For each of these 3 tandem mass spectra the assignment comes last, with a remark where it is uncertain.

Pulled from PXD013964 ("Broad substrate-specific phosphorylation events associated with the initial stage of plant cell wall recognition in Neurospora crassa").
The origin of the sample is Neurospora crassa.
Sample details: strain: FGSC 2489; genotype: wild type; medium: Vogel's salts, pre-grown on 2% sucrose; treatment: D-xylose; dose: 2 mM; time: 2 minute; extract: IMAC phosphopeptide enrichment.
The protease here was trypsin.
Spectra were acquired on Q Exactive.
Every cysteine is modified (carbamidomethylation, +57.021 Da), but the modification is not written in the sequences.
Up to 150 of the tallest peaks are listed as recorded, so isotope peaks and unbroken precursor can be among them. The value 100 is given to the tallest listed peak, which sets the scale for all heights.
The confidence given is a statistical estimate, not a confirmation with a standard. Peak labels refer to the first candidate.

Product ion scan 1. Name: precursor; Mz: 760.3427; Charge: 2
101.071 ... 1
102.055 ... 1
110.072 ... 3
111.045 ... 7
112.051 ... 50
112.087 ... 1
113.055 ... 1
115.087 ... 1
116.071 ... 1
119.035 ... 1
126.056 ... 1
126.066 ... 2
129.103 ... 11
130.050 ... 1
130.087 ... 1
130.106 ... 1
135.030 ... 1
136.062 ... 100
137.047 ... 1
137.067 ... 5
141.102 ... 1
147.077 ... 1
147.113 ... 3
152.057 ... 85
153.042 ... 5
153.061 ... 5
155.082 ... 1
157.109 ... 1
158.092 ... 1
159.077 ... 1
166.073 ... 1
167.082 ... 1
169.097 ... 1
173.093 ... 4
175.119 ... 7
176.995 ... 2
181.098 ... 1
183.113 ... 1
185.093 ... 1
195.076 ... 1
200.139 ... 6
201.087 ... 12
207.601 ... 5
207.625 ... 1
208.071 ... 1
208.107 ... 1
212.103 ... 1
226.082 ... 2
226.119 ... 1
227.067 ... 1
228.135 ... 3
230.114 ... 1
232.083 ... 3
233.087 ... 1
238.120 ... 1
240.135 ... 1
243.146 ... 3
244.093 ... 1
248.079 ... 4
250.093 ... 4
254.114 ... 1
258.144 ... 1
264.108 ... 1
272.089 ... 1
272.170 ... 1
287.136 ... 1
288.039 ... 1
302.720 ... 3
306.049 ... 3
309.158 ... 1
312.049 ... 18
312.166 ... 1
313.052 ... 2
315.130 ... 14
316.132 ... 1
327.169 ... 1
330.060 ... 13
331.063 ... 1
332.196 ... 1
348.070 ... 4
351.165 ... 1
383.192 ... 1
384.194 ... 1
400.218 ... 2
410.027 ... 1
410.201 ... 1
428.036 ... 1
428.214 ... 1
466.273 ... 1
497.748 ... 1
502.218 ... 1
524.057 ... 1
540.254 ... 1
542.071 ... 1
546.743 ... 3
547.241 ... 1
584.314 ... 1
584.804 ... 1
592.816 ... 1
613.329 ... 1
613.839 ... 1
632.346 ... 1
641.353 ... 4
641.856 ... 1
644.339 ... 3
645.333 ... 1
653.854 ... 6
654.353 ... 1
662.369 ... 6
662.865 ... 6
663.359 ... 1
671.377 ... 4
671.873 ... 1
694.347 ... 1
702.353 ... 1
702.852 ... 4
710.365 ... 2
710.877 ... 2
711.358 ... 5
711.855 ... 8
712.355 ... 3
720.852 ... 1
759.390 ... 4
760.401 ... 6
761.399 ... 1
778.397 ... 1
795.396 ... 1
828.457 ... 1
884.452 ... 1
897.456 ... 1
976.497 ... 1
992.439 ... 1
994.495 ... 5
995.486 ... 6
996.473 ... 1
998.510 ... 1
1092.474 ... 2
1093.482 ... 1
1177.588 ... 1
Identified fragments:
147.113 y1
332.196 y3
644.339 y6
1092.474 y10
546.743 y10²⁺
201.087 b2
315.130 b3
428.214 b4
129.103 y1-H2O
130.087 y1-NH3
258.144 y2-NH3
994.495 y10-H3PO4
497.748 y10-H3PO4²⁺
410.201 b4-H2O
173.093 a2
287.136 a3
400.218 a4
711.358 p-H3PO4²⁺
101.071 Imm-Q
102.055 Imm-E
130.106 y1-H2O isotope
316.132 b3 isotope
547.241 y10²⁺ isotope
711.855 p-H3PO4²⁺ isotope
712.355 p-H3PO4²⁺ 2nd isotope
1093.482 y10 isotope
Candidate: AENIPPSS[Phospho]PTNGQK 65%; or AENIPPS[Phospho]SPTNGQK 25%
The doubt is over which residue is modified.
Protein match: Cytohesin-2 (NCU08023, Q7SAL8)

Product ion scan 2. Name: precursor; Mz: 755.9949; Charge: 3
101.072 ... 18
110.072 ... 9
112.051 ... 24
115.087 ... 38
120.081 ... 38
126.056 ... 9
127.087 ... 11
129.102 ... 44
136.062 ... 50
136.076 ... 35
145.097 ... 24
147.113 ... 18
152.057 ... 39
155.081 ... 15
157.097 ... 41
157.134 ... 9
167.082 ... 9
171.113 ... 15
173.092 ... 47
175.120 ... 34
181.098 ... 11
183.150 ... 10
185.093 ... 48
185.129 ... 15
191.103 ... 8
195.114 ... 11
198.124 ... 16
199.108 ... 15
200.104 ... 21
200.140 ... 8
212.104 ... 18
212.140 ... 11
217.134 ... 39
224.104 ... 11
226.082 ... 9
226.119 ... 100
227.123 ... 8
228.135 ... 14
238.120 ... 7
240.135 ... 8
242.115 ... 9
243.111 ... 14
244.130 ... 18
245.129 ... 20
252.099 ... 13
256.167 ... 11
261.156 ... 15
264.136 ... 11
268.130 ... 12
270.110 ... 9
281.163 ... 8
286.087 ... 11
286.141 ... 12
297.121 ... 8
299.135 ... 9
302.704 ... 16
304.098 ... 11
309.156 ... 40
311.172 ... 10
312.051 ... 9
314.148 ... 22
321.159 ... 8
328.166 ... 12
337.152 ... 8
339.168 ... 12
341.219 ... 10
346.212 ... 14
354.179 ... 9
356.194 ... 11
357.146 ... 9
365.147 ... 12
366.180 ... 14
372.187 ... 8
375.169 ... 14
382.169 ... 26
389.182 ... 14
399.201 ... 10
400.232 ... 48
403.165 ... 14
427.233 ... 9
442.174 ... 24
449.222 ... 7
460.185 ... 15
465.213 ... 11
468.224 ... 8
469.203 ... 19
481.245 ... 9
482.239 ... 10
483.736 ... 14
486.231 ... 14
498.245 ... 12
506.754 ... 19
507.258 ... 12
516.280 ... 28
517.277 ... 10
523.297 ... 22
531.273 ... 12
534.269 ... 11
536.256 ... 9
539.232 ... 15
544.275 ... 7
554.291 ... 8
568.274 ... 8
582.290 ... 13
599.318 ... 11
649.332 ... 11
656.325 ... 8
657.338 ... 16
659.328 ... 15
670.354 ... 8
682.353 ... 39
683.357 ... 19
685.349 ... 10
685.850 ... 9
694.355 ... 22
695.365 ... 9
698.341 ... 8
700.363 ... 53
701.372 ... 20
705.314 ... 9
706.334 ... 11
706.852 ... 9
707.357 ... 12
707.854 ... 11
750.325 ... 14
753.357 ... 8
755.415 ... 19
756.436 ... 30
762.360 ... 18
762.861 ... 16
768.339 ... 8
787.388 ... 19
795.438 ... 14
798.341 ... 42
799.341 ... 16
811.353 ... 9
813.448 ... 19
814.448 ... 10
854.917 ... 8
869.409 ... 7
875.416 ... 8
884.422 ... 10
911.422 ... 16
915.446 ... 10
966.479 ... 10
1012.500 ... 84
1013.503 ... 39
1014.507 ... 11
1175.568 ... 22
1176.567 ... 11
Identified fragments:
175.120 y1
400.232 y3
531.273 y4
659.328 y5
787.388 y6
915.446 y7
1012.500 y8
506.754 y8²⁺
1175.568 y9
854.917 y14²⁺
498.245 y8-NH3²⁺
304.098 b3-H3PO4
403.165 b4-H3PO4
460.185 b5-H3PO4
768.339 b8-H3PO4
750.325 p-NH3³⁺
101.072 Imm-Q
136.076 Imm-Y
507.258 y8²⁺ isotope
1013.503 y8 isotope
1014.507 y8 2nd isotope
1176.567 y9 isotope
Candidate: S[Phospho]SM[Oxidation]VGPPNPQYPQQQMPQR 60%; or SS[Phospho]M[Oxidation]VGPPNPQYPQQQMPQR 40%
The doubt is over which residue is modified.
Protein match: Vacuolar protein sorting-associated protein 27 (vps27, Q7RZJ2)

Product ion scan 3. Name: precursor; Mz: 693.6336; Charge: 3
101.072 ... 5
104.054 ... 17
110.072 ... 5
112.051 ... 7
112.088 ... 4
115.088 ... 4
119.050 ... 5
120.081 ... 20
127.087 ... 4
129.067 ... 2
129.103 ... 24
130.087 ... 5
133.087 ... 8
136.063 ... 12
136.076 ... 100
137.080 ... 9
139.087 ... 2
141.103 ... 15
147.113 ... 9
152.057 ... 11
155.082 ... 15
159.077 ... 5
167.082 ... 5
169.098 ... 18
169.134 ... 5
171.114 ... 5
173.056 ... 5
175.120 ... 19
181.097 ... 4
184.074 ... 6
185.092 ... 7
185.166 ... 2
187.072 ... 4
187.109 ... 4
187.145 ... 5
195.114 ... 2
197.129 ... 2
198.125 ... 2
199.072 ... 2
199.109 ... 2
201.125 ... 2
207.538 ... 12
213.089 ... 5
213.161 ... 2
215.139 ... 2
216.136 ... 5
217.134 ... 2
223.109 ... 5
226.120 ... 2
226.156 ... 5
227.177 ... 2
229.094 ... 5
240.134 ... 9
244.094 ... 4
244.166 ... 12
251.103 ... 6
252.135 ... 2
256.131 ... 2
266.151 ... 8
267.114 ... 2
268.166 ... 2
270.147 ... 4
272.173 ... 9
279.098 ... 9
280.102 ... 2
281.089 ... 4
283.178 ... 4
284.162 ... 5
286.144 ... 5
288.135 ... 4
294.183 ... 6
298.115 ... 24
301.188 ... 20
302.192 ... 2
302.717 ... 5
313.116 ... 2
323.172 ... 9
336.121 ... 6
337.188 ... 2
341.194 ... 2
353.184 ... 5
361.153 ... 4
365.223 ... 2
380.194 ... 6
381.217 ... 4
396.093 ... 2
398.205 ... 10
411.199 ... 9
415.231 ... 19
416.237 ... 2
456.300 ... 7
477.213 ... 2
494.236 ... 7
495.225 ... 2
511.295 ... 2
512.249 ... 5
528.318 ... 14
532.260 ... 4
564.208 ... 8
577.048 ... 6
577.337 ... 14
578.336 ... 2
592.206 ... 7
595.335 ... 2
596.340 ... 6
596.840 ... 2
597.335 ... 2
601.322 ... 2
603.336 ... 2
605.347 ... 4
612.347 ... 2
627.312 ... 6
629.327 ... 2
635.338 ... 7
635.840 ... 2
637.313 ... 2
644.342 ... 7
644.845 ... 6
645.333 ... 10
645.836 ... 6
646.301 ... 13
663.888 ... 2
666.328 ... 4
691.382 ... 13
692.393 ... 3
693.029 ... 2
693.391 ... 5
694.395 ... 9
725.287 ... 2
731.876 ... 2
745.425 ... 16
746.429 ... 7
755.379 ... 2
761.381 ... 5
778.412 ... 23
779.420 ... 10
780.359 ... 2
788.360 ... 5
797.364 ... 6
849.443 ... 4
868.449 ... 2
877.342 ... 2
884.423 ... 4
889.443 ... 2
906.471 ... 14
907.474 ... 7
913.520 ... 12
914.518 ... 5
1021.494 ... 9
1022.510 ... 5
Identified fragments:
147.113 y1
244.166 y2
301.188 y3
415.231 y4
528.318 y5
691.382 y6
778.412 y7
849.443 y8
906.471 y9
1021.494 y10
229.094 b2
396.093 b3
129.103 y1-H2O
130.087 y1-NH3
226.156 y2-H2O
283.178 y3-H2O
284.162 y3-NH3
398.205 y4-NH3
761.381 y7-NH3
889.443 y9-NH3
298.115 b3-H3PO4
411.199 b4-H3PO4
512.249 b5-H3PO4
666.328 b7-H3PO4
797.364 b8-H3PO4
244.094 DGA internal
256.131 TPG internal
336.121 YDG internal
104.054 Imm-M
136.076 Imm-Y
137.080 Imm-Y isotope
302.192 y3 isotope
416.237 y4 isotope
779.420 y7 isotope
907.474 y9 isotope
Candidate: NNS[Phospho]ITPGMYDGASYLNGPK 70%; or NNSIT[Phospho]PGMYDGASYLNGPK 30%
The doubt is over which residue is modified.
Protein match: Uncharacterized protein (NCU07238, Q7RWA8)